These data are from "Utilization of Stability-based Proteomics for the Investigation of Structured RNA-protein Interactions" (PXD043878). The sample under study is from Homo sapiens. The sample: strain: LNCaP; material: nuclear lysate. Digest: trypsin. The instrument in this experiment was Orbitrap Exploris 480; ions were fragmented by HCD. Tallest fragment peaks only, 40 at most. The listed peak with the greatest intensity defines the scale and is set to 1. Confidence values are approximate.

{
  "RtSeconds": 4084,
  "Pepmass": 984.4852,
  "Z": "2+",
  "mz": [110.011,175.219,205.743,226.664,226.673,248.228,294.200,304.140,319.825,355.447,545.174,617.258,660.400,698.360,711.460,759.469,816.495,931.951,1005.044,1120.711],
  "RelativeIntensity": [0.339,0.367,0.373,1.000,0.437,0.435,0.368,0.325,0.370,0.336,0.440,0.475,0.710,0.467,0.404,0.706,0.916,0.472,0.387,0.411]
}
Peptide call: [TMTpro]-GLQGVGPGC[Methylthio]TDETLLSA
Confidence: 60%
Neutral mass: 1966.956 Da
Assignments:
b4 660.40
b5 759.47
b6 816.50